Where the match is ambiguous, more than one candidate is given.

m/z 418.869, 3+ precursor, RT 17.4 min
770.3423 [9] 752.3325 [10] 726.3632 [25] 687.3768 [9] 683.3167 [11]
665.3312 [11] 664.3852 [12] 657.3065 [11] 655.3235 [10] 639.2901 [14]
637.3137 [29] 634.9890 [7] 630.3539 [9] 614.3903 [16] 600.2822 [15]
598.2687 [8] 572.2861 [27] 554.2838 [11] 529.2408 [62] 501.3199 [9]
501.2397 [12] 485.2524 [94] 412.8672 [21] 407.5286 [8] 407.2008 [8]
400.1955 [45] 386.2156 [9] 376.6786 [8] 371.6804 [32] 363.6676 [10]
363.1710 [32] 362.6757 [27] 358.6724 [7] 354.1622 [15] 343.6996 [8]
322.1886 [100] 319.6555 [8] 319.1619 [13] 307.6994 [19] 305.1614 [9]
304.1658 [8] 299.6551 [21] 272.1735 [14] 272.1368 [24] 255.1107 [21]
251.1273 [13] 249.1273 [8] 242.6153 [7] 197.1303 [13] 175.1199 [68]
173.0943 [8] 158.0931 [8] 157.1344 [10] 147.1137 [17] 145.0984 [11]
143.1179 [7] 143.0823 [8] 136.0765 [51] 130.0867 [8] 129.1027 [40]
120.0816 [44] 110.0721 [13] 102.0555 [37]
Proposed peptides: {"DRQEAT(-18.01)SYFR": 0.85}
Modified residues: dehydration on T6
Molecular formula: C54H79N17O18
Calculated mass: 1253.5789 Da
Explained intensity: 59%
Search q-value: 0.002
Precursor neutral mass: 1253.585 Da
Residues the ladder does not order: D1-R2
Explained peaks: {"102.0555": "immonium E", "120.0816": "immonium F", "136.0765": "immonium Y", "158.0931": "y1-NH3", "175.1199": "y1", "255.1107": "b2-NH3", "272.1368": "b2", "305.1614": "y2-NH3", "319.1619": "y5-H2O++", "319.6555": "y5-NH3++", "322.1886": "y2", "400.1955": "b3", "412.8672": "precursor-H2O+++", "485.2524": "y3", "529.2408": "b4", "572.2861": "y4", "600.2822": "b5", "637.3137": "y5-H2O", "655.3235": "y5", "683.3167": "b6", "726.3632": "y6", "752.3325": "b7-H2O", "770.3423": "b7"}

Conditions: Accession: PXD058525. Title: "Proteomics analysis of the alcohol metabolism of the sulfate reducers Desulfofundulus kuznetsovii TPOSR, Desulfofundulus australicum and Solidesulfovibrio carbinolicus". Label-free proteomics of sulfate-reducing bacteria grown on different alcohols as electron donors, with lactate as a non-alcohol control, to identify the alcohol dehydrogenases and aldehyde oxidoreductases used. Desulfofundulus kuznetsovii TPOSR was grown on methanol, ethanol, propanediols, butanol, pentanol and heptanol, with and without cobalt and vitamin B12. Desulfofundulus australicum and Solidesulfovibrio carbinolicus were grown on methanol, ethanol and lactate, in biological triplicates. Sample details: material: cells; genotype: wild type; treatment: electron donor: methanol; dose: 20 mM; medium: sulfate basal medium with cobalt and vitamin B12; time: mid-exponential phase. Protease used: trypsin. The spectra come from Orbitrap Exploris 480, and fragmentation was by HCD.